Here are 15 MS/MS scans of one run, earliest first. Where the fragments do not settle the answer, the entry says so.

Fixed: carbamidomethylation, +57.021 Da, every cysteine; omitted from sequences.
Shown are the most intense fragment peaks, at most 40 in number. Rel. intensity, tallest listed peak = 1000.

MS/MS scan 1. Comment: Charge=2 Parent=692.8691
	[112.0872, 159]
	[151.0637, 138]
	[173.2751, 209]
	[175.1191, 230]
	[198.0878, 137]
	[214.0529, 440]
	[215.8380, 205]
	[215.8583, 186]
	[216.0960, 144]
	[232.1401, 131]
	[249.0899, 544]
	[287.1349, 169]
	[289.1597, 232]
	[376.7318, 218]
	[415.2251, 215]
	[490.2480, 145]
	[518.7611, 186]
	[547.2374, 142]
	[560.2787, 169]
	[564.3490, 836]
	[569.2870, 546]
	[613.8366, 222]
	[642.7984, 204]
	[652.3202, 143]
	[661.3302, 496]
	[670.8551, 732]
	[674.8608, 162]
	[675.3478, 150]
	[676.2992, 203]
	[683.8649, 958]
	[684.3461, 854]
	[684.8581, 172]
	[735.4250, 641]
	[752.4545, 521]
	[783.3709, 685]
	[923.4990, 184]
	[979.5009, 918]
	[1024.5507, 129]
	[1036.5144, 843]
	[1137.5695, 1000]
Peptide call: ASGAGTSTPAPVRGR
Certainty: probable, 90%
Identified fragments:
	[112.0872, 159] [immonium R-NH3]
	[151.0637, 138] [none]
	[173.2751, 209] [none]
	[175.1191, 230] [y1]
	[198.0878, 137] [b3-H2O]
	[214.0529, 440] [none]
	[215.8380, 205] [none]
	[215.8583, 186] [none]
	[216.0960, 144] [b3]
	[232.1401, 131] [y2]
	[249.0899, 544] [none]
	[287.1349, 169] [b4]
	[289.1597, 232] [none]
	[376.7318, 218] [y7++]
	[415.2251, 215] [none]
	[490.2480, 145] [none]
	[518.7611, 186] [none]
	[547.2374, 142] [none]
	[560.2787, 169] [none]
	[564.3490, 836] [none]
	[569.2870, 546] [none]
	[613.8366, 222] [y13++]
	[642.7984, 204] [none]
	[652.3202, 143] [none]
	[661.3302, 496] [none]
	[670.8551, 732] [none]
	[674.8608, 162] [none]
	[675.3478, 150] [none]
	[676.2992, 203] [none]
	[683.8649, 958] [parent-H2O++]
	[684.3461, 854] [parent-NH3++]
	[684.8581, 172] [none]
	[735.4250, 641] [y7-NH3]
	[752.4545, 521] [y7]
	[783.3709, 685] [b10-H2O]
	[923.4990, 184] [y9-NH3]
	[979.5009, 918] [none]
	[1024.5507, 129] [y10-NH3]
	[1036.5144, 843] [none]
	[1137.5695, 1000] [none]

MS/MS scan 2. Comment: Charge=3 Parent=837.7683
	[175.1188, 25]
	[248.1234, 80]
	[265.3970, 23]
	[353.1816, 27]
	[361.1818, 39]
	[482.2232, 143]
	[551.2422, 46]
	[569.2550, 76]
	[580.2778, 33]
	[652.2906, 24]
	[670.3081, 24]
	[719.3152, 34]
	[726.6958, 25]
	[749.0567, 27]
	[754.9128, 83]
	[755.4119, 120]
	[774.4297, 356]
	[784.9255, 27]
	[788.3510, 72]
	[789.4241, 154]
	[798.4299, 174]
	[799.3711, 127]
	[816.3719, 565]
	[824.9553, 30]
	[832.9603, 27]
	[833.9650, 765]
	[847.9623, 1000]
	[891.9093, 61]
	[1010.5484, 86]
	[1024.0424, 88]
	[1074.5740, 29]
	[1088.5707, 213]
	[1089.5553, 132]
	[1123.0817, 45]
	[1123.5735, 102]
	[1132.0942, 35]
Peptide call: unknown

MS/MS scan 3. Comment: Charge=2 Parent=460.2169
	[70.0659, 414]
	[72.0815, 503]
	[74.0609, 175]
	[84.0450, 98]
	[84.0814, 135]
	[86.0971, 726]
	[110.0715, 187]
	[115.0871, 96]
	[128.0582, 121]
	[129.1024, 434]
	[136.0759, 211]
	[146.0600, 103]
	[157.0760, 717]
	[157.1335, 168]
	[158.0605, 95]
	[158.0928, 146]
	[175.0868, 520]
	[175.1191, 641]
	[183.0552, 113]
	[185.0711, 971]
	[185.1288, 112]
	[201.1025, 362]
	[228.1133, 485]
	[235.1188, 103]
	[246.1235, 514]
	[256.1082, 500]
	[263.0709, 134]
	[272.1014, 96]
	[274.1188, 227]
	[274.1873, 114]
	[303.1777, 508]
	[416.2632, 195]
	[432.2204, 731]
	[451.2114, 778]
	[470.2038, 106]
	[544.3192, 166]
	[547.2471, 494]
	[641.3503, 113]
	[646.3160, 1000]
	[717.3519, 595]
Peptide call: TWAEEAGR
Certainty: possible, 60%
Identified fragments:
	[70.0659, 414] [none]
	[72.0815, 503] [none]
	[74.0609, 175] [a1]
	[84.0450, 98] [immonium E-H2O]
	[84.0814, 135] [none]
	[86.0971, 726] [none]
	[110.0715, 187] [none]
	[115.0871, 96] [none]
	[128.0582, 121] [none]
	[129.1024, 434] [none]
	[136.0759, 211] [none]
	[146.0600, 103] [none]
	[157.0760, 717] [none]
	[157.1335, 168] [none]
	[158.0605, 95] [none]
	[158.0928, 146] [y1-NH3]
	[175.0868, 520] [none]
	[175.1191, 641] [y1]
	[183.0552, 113] [none]
	[185.0711, 971] [none]
	[185.1288, 112] [none]
	[201.1025, 362] [none]
	[228.1133, 485] [none]
	[235.1188, 103] [none]
	[246.1235, 514] [none]
	[256.1082, 500] [none]
	[263.0709, 134] [none]
	[272.1014, 96] [none]
	[274.1188, 227] [none]
	[274.1873, 114] [none]
	[303.1777, 508] [y3]
	[416.2632, 195] [none]
	[432.2204, 731] [y4]
	[451.2114, 778] [parent-H2O++]
	[470.2038, 106] [b4-H2O]
	[544.3192, 166] [none]
	[547.2471, 494] [none]
	[641.3503, 113] [none]
	[646.3160, 1000] [none]
	[717.3519, 595] [none]

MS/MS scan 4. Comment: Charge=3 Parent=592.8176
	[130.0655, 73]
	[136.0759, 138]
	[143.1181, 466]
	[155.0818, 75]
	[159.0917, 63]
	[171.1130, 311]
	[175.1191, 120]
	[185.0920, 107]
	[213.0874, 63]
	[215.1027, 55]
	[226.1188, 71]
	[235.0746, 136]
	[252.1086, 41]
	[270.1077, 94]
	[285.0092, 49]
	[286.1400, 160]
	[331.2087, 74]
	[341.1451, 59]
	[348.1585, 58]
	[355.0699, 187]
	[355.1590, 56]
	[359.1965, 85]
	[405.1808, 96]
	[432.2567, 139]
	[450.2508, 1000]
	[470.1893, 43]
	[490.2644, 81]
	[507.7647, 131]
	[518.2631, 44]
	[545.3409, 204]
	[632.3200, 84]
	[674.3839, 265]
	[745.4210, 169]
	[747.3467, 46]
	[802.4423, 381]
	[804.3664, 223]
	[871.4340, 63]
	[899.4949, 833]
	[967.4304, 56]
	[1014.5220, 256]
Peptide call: not identified
Part of the spectrum fits: AVDPGAELTGVR/2 at m/z 592.82, with b2 171.11, y1 175.12, b3 286.14, y3 331.21, y4 432.26, y5 545.34, y6 674.38, y7 745.42, y8 802.44, y9 899.49, y10 1014.52

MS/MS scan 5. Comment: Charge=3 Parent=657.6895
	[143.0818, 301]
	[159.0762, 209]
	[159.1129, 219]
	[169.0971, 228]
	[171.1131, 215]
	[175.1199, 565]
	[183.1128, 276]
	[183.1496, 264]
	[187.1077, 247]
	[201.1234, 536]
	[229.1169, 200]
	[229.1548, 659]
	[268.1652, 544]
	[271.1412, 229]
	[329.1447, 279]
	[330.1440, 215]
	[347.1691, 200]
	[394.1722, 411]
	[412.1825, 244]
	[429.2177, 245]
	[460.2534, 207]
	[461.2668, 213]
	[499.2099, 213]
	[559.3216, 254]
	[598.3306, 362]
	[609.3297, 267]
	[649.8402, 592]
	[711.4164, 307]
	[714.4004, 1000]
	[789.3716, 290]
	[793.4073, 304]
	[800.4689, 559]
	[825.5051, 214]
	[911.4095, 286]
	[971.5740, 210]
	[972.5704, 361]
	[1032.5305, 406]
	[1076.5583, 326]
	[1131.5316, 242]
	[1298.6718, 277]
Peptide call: not identified

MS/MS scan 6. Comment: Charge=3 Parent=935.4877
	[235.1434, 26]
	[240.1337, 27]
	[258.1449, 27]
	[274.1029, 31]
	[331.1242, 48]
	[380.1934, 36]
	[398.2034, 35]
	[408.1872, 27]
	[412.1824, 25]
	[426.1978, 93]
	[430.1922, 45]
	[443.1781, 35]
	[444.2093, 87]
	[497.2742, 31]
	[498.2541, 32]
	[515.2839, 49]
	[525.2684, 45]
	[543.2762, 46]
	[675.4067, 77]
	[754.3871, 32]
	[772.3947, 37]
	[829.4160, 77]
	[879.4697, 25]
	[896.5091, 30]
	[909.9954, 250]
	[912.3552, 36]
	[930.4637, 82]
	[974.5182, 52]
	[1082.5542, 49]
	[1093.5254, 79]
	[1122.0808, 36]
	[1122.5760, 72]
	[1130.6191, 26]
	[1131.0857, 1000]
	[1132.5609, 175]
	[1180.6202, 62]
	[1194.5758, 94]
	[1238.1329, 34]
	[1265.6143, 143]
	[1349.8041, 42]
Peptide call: not identified

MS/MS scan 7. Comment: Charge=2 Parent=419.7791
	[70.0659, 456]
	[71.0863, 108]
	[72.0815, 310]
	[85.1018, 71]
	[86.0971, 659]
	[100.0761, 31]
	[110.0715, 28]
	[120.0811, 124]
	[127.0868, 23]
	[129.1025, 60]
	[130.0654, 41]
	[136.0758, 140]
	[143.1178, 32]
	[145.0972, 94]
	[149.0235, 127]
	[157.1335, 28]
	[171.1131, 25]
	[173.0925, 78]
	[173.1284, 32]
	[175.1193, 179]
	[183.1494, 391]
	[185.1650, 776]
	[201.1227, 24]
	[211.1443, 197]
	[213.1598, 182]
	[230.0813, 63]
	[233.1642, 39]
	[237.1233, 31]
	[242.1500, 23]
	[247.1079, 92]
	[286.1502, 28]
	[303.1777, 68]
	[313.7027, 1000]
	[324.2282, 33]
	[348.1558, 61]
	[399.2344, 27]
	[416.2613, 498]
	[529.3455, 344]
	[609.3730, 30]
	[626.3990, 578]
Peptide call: LVPLLQR
Certainty: probable, 90%
Identified fragments:
	[70.0659, 456] [immonium P]
	[71.0863, 108] [none]
	[72.0815, 310] [immonium V]
	[85.1018, 71] [none]
	[86.0971, 659] [immonium L/I]
	[100.0761, 31] [none]
	[110.0715, 28] [none]
	[120.0811, 124] [none]
	[127.0868, 23] [none]
	[129.1025, 60] [none]
	[130.0654, 41] [none]
	[136.0758, 140] [none]
	[143.1178, 32] [none]
	[145.0972, 94] [none]
	[149.0235, 127] [none]
	[157.1335, 28] [none]
	[171.1131, 25] [none]
	[173.0925, 78] [none]
	[173.1284, 32] [none]
	[175.1193, 179] [y1]
	[183.1494, 391] [int. PL-CO]
	[185.1650, 776] [a2]
	[201.1227, 24] [none]
	[211.1443, 197] [int. PL]
	[213.1598, 182] [b2]
	[230.0813, 63] [none]
	[233.1642, 39] [none]
	[237.1233, 31] [none]
	[242.1500, 23] [int. LQ]
	[247.1079, 92] [none]
	[286.1502, 28] [y2-NH3]
	[303.1777, 68] [y2]
	[313.7027, 1000] [y5++]
	[324.2282, 33] [int. PLL]
	[348.1558, 61] [none]
	[399.2344, 27] [y3-NH3]
	[416.2613, 498] [y3]
	[529.3455, 344] [y4]
	[609.3730, 30] [y5-NH3]
	[626.3990, 578] [y5]

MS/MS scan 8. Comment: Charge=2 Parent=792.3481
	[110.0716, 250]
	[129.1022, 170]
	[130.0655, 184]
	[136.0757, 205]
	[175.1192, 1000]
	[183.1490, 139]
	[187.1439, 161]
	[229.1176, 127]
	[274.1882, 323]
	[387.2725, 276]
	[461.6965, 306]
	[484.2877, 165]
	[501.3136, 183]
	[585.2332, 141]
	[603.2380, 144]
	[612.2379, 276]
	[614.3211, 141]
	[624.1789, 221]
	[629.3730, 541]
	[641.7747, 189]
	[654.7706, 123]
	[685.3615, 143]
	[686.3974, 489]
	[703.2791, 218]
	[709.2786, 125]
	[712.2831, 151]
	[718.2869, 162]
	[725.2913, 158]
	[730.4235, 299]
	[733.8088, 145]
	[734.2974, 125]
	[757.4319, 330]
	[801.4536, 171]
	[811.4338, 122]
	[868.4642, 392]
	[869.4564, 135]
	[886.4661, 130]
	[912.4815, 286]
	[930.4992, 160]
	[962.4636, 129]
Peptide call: unknown

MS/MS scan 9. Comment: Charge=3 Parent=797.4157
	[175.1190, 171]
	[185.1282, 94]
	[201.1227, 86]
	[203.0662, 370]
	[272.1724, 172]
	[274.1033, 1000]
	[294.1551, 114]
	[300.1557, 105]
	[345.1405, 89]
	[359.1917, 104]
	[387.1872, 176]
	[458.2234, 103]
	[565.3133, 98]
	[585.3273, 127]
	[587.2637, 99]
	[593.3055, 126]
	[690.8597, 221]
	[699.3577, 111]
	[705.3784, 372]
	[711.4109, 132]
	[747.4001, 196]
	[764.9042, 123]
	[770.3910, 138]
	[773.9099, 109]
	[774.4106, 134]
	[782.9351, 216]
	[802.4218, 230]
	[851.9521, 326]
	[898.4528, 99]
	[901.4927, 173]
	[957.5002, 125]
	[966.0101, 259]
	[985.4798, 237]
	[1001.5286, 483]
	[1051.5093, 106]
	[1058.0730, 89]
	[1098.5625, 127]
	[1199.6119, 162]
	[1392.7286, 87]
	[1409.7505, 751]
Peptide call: unknown

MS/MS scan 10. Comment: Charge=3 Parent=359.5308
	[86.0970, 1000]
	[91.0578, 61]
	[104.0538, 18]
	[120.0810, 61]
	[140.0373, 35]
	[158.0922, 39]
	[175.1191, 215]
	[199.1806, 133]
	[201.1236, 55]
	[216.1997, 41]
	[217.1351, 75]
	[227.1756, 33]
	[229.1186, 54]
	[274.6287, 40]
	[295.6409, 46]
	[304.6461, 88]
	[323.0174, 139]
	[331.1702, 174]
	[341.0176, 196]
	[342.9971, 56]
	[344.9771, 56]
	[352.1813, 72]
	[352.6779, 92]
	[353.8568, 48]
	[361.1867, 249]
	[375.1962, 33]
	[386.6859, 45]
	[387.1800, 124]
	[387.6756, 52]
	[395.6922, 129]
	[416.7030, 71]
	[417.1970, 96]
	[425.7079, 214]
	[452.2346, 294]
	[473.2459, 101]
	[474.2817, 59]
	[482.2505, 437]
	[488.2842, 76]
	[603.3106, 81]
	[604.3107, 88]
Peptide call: unassigned

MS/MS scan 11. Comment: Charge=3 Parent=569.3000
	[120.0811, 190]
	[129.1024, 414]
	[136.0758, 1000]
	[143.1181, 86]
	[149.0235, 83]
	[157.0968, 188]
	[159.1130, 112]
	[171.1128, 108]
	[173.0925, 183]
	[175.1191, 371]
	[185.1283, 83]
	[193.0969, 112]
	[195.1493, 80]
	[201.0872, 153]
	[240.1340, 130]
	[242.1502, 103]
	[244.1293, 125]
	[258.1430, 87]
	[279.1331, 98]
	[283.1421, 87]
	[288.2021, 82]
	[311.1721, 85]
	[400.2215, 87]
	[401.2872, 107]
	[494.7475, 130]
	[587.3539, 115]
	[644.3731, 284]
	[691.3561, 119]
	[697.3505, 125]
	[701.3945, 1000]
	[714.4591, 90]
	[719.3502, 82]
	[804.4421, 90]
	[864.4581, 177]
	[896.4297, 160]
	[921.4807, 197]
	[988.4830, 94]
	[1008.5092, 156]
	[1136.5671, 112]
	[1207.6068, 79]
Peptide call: unidentified

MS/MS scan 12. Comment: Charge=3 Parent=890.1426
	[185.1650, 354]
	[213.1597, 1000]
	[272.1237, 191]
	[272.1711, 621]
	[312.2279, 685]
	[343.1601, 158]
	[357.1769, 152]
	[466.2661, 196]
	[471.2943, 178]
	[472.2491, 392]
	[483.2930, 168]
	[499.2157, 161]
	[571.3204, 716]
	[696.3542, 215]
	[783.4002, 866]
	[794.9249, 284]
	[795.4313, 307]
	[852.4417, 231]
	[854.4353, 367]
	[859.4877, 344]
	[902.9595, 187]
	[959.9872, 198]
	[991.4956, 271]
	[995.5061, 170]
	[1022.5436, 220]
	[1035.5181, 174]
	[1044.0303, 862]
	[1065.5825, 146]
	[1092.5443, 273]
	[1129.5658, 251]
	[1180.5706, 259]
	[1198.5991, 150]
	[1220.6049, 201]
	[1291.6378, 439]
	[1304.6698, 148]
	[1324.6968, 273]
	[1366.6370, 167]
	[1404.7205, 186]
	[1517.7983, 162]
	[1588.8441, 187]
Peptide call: VLVVGNPANTNALIAQTHAPDVPAER picked at isotope +1
Certainty: probable, 90%
Identified fragments:
	[185.1650, 354] [a2]
	[213.1597, 1000] [b2]
	[272.1237, 191] [none]
	[272.1711, 621] [none]
	[312.2279, 685] [b3]
	[343.1601, 158] [none]
	[357.1769, 152] [none]
	[466.2661, 196] [none]
	[471.2943, 178] [none]
	[472.2491, 392] [y4]
	[483.2930, 168] [none]
	[499.2157, 161] [none]
	[571.3204, 716] [y5]
	[696.3542, 215] [none]
	[783.4002, 866] [y7]
	[794.9249, 284] [y15++]
	[795.4313, 307] [y15++ isotope]
	[852.4417, 231] [none]
	[854.4353, 367] [y8]
	[859.4877, 344] [none]
	[902.9595, 187] [none]
	[959.9872, 198] [none]
	[991.4956, 271] [y9]
	[995.5061, 170] [none]
	[1022.5436, 220] [none]
	[1035.5181, 174] [none]
	[1044.0303, 862] [none]
	[1065.5825, 146] [none]
	[1092.5443, 273] [y10]
	[1129.5658, 251] [none]
	[1180.5706, 259] [none]
	[1198.5991, 150] [none]
	[1220.6049, 201] [y11]
	[1291.6378, 439] [y12]
	[1304.6698, 148] [none]
	[1324.6968, 273] [none]
	[1366.6370, 167] [none]
	[1404.7205, 186] [y13]
	[1517.7983, 162] [y14]
	[1588.8441, 187] [y15]

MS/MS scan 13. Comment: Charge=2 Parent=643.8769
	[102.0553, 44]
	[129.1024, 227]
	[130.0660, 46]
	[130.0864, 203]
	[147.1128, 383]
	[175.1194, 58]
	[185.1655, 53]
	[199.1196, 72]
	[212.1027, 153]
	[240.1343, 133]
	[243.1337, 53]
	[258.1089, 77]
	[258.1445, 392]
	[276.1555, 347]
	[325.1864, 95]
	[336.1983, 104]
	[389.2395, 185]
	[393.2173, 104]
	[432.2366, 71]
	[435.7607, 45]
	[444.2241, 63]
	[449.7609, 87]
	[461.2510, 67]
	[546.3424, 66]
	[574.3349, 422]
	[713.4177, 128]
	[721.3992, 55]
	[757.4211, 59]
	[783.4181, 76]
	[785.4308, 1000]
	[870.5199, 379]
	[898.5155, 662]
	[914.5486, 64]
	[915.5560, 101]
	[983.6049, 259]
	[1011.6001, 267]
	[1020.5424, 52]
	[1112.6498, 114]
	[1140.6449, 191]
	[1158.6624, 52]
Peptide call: RKNTLVGELEK
Certainty: possible, 55%
Identified fragments:
	[102.0553, 44] [immonium E]
	[129.1024, 227] [y1-H2O]
	[130.0660, 46] [none]
	[130.0864, 203] [y1-NH3]
	[147.1128, 383] [y1]
	[175.1194, 58] [none]
	[185.1655, 53] [none]
	[199.1196, 72] [none]
	[212.1027, 153] [none]
	[240.1343, 133] [none]
	[243.1337, 53] [int. EL]
	[258.1089, 77] [none]
	[258.1445, 392] [y2-H2O]
	[276.1555, 347] [y2]
	[325.1864, 95] [none]
	[336.1983, 104] [none]
	[389.2395, 185] [y3]
	[393.2173, 104] [none]
	[432.2366, 71] [none]
	[435.7607, 45] [none]
	[444.2241, 63] [none]
	[449.7609, 87] [b8++]
	[461.2510, 67] [none]
	[546.3424, 66] [none]
	[574.3349, 422] [none]
	[713.4177, 128] [none]
	[721.3992, 55] [none]
	[757.4211, 59] [none]
	[783.4181, 76] [none]
	[785.4308, 1000] [none]
	[870.5199, 379] [a8]
	[898.5155, 662] [b8]
	[914.5486, 64] [none]
	[915.5560, 101] [none]
	[983.6049, 259] [a9]
	[1011.6001, 267] [b9]
	[1020.5424, 52] [none]
	[1112.6498, 114] [y10-H2O]
	[1140.6449, 191] [b10]
	[1158.6624, 52] [none]

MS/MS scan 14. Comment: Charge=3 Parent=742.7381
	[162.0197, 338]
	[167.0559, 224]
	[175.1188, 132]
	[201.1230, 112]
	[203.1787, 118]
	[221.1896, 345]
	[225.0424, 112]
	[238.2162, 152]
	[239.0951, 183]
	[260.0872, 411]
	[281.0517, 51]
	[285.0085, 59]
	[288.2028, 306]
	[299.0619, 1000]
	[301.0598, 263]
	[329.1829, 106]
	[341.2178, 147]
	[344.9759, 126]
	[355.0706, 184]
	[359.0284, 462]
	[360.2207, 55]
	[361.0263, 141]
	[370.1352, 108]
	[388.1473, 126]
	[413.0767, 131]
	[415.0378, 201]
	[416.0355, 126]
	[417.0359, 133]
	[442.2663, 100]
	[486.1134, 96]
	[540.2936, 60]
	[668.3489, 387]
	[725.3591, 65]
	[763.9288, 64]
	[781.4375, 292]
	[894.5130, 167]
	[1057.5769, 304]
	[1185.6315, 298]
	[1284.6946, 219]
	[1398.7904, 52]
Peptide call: unassigned

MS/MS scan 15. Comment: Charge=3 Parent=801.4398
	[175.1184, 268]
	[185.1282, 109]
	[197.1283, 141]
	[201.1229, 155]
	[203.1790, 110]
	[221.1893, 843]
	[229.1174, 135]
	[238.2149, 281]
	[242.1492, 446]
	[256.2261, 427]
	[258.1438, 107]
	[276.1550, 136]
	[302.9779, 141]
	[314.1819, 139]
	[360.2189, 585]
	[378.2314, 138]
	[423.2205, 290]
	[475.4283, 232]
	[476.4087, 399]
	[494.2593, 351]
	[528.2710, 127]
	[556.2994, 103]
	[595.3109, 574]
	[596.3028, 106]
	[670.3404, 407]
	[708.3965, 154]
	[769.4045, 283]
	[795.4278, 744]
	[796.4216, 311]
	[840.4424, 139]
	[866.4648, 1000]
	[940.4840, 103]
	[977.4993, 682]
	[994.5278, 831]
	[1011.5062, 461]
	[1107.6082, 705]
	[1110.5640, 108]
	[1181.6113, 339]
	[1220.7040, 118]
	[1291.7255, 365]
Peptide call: unknown

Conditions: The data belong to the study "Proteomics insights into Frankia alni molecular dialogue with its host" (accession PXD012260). Origin (species): Frankia alni ACN14a. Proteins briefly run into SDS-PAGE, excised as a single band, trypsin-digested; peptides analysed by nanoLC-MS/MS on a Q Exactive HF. The sample: strain: ACN14a. The enzyme used for digestion was trypsin.